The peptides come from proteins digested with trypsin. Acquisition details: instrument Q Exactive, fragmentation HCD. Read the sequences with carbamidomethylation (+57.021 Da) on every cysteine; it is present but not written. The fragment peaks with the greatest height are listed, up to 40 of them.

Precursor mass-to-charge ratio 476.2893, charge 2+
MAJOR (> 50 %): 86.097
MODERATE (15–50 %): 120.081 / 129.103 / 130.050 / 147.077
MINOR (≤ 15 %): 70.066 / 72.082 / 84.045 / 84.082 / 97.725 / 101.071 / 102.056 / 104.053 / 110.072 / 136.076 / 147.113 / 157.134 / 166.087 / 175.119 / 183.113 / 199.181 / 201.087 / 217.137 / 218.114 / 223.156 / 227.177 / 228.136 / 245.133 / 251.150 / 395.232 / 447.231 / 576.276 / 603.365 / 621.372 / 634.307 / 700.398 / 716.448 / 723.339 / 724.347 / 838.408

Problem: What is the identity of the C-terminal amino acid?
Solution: Q, that is, glutamine.

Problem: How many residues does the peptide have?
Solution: Residues: 9.

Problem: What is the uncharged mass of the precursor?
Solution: Result 950.564 Da; calc: (m/z − 1.00728) × 2.

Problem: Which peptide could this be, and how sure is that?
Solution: LLHGVTIAQ
Chance of being right: 98%
Other candidates: n/a

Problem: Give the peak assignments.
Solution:
72.082 → imm(V)
84.045 → imm(Q-NH3)
86.097 → imm(L/I)
101.071 → imm(Q)
110.072 → imm(H)
130.050 → y1-NH3
147.077 → y1
199.181 → a2
201.087 → y2-NH3
218.114 → y2
223.156 → internal-LH-CO
227.177 → b2
251.150 → internal-LH
603.365 → b6-H2O
621.372 → b6
716.448 → b7-H2O

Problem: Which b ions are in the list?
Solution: b2 and b6.

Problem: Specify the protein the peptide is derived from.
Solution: Histone H4 (NEMVEDRAFT_v1g225433, A7TCZ1), residues 96 to 104 (shared; other genes: 14).